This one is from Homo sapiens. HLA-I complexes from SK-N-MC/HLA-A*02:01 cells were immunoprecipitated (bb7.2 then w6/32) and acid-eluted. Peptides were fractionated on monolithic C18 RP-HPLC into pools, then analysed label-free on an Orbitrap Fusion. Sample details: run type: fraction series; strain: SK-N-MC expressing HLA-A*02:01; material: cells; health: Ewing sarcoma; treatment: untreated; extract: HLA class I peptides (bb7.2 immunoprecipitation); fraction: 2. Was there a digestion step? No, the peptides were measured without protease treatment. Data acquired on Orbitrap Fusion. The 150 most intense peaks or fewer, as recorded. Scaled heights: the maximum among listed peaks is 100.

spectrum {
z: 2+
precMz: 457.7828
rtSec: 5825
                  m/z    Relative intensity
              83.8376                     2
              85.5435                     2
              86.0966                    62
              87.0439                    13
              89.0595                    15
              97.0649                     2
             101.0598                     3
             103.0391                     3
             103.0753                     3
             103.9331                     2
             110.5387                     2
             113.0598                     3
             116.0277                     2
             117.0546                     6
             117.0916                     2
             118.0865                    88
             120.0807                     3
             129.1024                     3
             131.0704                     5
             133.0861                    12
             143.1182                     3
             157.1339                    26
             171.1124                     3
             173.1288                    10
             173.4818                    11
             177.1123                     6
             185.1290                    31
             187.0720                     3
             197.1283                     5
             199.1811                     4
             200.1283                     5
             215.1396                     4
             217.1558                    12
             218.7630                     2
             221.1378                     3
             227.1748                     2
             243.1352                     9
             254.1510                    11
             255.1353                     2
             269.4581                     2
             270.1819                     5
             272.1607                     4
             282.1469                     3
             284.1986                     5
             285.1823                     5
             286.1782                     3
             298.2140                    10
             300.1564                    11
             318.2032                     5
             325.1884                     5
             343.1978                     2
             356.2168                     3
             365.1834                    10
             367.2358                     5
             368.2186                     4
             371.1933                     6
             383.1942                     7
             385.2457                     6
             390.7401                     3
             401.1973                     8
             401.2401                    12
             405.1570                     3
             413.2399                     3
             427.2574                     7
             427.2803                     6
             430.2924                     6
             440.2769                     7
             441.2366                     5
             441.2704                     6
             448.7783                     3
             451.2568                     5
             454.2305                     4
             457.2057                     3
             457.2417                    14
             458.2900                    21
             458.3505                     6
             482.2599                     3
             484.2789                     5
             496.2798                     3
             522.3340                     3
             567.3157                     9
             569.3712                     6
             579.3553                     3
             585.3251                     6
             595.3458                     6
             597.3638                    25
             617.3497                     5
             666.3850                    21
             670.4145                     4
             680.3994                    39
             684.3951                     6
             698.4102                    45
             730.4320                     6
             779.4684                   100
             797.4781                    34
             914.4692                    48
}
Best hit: ALLEGLTVV
Probability: 0.99
Modifications: none
Mass error: +2.9 ppm
Explained intensity: 59%
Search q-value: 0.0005
From protein: Coatomer subunit zeta-1 (COPZ1, P61923)
Order taken from the database: A1-L2
Fragment assignments: 779.4684 -> b8-H2O; 118.0865 -> y1; 86.0966 -> imm. L/I; 698.4102 -> b7; 680.3994 -> b7-H2O; 797.4781 -> b8; 185.1290 -> b2; 157.1339 -> a2; 597.3638 -> b6; 217.1558 -> y2; 300.1564 -> int LEG; 254.1510 -> int GLT-H2O; 298.2140 -> b3; 243.1352 -> int LE; 427.2574 -> b4; 730.4320 -> y7; 569.3712 -> a6; 484.2789 -> b5; 617.3497 -> y6; 318.2032 -> y3; 197.1283 -> int LT-H2O; 215.1396 -> int LT; 670.4145 -> a7; 272.1607 -> int GLT; 199.1811 -> int LL-CO; 171.1124 -> int GL; 413.2399 -> int LLEG; 579.3553 -> b6-H2O; 187.0720 -> int EG; 356.2168 -> int LLE; 143.1182 -> int GL-CO; 282.1469 -> int LEG-H2O; 448.7783 -> prec-H2O 2+; 227.1748 -> int LL